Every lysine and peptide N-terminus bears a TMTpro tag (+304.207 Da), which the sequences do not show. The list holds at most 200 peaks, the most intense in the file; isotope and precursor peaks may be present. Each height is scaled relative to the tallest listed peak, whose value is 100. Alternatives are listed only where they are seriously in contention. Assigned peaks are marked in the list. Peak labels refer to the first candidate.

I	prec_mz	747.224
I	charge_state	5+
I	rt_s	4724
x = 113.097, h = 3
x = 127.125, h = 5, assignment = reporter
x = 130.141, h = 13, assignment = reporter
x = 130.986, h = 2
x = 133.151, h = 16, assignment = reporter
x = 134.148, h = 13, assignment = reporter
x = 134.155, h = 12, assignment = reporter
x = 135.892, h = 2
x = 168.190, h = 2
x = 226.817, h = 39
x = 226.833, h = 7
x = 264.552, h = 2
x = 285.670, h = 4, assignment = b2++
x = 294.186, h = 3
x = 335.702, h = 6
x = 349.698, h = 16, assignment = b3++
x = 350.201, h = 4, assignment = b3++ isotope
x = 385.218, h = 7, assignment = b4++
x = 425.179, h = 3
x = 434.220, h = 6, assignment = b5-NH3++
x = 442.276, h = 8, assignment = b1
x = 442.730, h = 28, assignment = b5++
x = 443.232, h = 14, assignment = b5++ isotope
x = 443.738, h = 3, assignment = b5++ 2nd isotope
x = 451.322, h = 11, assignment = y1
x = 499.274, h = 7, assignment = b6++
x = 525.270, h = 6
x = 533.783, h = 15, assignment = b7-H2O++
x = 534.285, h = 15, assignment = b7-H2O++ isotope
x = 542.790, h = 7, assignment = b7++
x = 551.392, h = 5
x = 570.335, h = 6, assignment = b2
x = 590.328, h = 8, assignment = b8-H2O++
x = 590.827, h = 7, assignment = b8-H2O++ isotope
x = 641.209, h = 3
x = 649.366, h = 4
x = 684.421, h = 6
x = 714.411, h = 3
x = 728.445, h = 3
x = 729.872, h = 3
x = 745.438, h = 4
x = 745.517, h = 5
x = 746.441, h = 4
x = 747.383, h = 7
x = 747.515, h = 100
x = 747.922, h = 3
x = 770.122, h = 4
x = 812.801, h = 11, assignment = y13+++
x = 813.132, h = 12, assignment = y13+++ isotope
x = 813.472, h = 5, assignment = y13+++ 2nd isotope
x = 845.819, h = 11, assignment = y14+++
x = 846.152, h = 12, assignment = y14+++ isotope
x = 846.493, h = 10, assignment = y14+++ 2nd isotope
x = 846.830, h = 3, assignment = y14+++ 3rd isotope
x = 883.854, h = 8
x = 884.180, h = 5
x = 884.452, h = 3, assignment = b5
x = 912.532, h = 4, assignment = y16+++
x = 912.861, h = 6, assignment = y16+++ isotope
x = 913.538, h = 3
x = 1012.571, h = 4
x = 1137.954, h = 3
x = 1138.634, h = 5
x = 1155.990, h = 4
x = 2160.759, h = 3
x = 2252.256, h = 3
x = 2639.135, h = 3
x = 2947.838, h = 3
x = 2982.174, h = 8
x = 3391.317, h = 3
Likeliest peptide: HQQADLSLVEAADKYAELEKEK 90%
Monoisotopic mass: 3731.0888 Da
Explained intensity: 51%
Bonds covered: 10 of 21
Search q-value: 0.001
Residues whose order the peaks leave open: E10-E21

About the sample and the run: The protein sample was treated with trypsin for digestion. Data acquired on Orbitrap Fusion Lumos.